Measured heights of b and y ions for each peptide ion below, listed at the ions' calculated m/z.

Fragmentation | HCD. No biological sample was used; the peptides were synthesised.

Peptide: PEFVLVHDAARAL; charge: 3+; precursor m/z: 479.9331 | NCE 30
132.102 9 y1
203.139 3 y2
227.103 51 b2
359.240 3 y3
374.171 24 b3
377.204 100 y7^2
411.729 6 b7^2
426.738 26 y8^2
430.277 11 y4
469.243 8 b8^2
473.239 22 b4
483.280 33 y9^2
501.314 48 y5
532.814 26 y10^2
586.324 20 b5
606.348 61 y11^2
616.341 92 y6
670.870 39 y12^2
685.392 7 b6
753.400 93 y7
852.469 36 y8
965.553 24 y9
1064.621 5 y10

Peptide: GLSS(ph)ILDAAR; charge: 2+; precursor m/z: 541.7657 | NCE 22
171.113 22 b2
175.119 13 y1
246.156 9 y2
258.145 16 b3
317.193 17 y3
432.220 54 y4
456.713 55 y8^2
545.304 100 y5
658.388 12 y6
825.387 21 y7
912.419 34 y8

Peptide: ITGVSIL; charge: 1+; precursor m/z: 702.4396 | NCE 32
215.139 100 b2
272.160 84 b3
332.218 18 y3
371.229 68 b4
458.261 79 b5
571.345 23 b6

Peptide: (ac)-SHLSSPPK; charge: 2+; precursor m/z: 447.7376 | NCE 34
147.113 40 y1
244.166 65 y2
258.145 5 y5^2
267.109 90 b2
341.218 100 y3
380.193 35 b3
383.216 28 y7^2
428.250 13 y4
467.225 16 b4
515.282 32 y5
554.257 40 b5
628.366 39 y6
748.362 5 b7

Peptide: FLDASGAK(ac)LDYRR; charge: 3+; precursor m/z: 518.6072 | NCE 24
261.160 7 b2
376.187 3 b3
510.783 4 y8^2
554.299 8 y9^2
589.817 13 y10^2
647.331 100 y11^2
703.873 14 y12^2

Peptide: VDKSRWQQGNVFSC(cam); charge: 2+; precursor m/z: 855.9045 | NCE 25
179.048 38 y1
266.081 61 y2
343.198 4 b3
413.149 59 y3
512.217 10 y4
543.278 2 b9^2
586.331 13 b5
600.299 21 b10^2
626.260 2 y5
649.834 77 b11^2
683.282 11 y6
723.368 100 b12^2
748.857 44 y12^2
766.884 83 b13^2
772.410 9 b6
806.370 9 y13^2
811.340 14 y7
900.469 30 b7
939.399 5 y8
1028.527 27 b8
1085.549 8 b9
1125.478 4 y9
1199.592 16 b10
1298.660 44 b11
1368.611 9 y11
1445.728 21 b12
1532.760 6 b13